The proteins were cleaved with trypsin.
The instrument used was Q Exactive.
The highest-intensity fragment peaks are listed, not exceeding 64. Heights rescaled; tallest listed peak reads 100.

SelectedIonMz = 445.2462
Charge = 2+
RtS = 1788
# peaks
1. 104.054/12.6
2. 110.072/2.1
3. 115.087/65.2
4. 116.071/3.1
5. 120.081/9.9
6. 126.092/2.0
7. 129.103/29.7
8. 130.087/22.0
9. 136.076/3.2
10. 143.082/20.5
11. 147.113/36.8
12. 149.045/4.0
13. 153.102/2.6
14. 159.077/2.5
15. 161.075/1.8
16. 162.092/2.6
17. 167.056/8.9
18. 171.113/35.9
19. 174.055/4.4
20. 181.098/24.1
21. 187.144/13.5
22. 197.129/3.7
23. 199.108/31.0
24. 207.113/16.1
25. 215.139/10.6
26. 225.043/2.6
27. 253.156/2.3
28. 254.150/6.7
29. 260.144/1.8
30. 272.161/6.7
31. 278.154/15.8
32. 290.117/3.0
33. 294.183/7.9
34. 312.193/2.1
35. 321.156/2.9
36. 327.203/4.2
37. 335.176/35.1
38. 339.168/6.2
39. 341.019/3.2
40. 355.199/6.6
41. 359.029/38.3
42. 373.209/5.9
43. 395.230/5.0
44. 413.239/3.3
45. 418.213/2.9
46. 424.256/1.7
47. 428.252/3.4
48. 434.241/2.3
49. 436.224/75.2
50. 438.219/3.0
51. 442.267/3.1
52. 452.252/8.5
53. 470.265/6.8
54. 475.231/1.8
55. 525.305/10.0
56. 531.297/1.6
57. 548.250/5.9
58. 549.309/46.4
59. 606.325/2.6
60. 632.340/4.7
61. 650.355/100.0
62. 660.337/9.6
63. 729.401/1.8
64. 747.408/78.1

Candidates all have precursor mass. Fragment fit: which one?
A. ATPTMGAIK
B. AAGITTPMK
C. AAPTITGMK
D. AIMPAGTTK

AAPTITGMK, option C. Matches (b and y ions) = 1 for A, 4 for B, 8 for C and 1 for D.

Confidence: confident
Fragment assignments: 147.113 [y1], 278.154 [y2], 335.176 [y3], 436.224 [y4], 549.309 [y5], 650.355 [y6], 747.408 [y7], 143.082 [b2], 129.103 [y1-H2O], 130.087 [y1-NH3], 260.144 [y2-H2O], 418.213 [y4-H2O], 531.297 [y5-H2O], 632.340 [y6-H2O], 729.401 [y7-H2O], 115.087 [a2], 159.077 [internal-TG], 171.113 [internal-PT-CO], 181.098 [internal-PT-H2O], 187.144 [internal-TI-CO], 197.129 [internal-TI-H2O], 199.108 [internal-PT], 215.139 [internal-TI], 254.150 [internal-ITG-H2O], 272.161 [internal-ITG], 290.117 [internal-TGM], 294.183 [internal-PTI-H2O], 312.193 [internal-PTI], 373.209 [internal-TITG], 413.239 [internal-PTIT], 470.265 [internal-PTITG], 104.054 [Imm-M]